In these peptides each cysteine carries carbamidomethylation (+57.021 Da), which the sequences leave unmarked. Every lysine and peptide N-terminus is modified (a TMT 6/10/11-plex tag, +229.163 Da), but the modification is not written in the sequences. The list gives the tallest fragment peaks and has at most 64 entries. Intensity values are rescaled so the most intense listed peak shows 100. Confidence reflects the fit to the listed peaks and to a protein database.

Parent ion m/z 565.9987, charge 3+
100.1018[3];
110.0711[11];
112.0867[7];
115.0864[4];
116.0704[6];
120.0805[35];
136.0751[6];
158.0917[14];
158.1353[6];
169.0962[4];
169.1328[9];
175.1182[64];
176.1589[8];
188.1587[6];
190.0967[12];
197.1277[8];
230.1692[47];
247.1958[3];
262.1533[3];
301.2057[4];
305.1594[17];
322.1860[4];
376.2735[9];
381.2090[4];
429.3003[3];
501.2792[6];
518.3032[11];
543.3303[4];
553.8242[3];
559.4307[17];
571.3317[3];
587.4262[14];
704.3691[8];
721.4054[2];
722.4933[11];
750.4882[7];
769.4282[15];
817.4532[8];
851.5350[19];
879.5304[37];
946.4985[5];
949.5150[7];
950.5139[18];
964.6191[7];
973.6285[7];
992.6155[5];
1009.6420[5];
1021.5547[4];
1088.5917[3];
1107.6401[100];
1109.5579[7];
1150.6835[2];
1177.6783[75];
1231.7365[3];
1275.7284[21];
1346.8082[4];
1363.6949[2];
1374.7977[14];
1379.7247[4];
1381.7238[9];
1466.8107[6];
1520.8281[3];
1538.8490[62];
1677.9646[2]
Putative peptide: KYEIDAPVFR
Probability: 0.99
Mods: only the fixed ones | Theoretical neutral mass: 1694.9761 Da | Precursor mass error: -1.1 ppm | Share of listed intensity explained: 61% | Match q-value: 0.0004 | Taxon: Nematostella vectensis | Measured neutral mass: 1694.974 Da | Order not shown by the fragments: none
Fragment ions:
100.1018[3] ?;
110.0711[11] ?;
112.0867[7] R-NH3 immonium;
115.0864[4] ?;
116.0704[6] ?;
120.0805[35] F immonium;
136.0751[6] Y immonium;
158.0917[14] y1-NH3;
158.1353[6] ?;
169.0962[4] internal AP;
169.1328[9] internal PV-CO;
175.1182[64] y1;
176.1589[8] ?;
188.1587[6] ?;
190.0967[12] ?;
197.1277[8] internal PV;
230.1692[47] cleaved tag;
247.1958[3] ?;
262.1533[3] ?;
301.2057[4] ?;
305.1594[17] y2-NH3;
322.1860[4] y2;
376.2735[9] ?;
381.2090[4] ?;
429.3003[3] ?;
501.2792[6] y4-NH3;
518.3032[11] y4;
543.3303[4] ?;
553.8242[3] ?;
559.4307[17] a1;
571.3317[3] ?;
587.4262[14] b1;
704.3691[8] y6;
721.4054[2] ?;
722.4933[11] a2;
750.4882[7] b2;
769.4282[15] ?;
817.4532[8] y7;
851.5350[19] a3;
879.5304[37] b3;
946.4985[5] y8;
949.5150[7] ?;
950.5139[18] ?;
964.6191[7] a4;
973.6285[7] ?;
992.6155[5] b4;
1009.6420[5] ?;
1021.5547[4] ?;
1088.5917[3] ?;
1107.6401[100] b5;
1109.5579[7] y9;
1150.6835[2] ?;
1177.6783[75] ?;
1231.7365[3] ?;
1275.7284[21] b7;
1346.8082[4] a8;
1363.6949[2] ?;
1374.7977[14] b8;
1379.7247[4] ?;
1381.7238[9] ?;
1466.8107[6] ?;
1520.8281[3] ?;
1538.8490[62] ?;
1677.9646[2] ?

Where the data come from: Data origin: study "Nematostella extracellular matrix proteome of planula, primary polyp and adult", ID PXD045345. Material from Nematostella vectensis was analysed. For digestion, trypsin was used. Run on Q Exactive.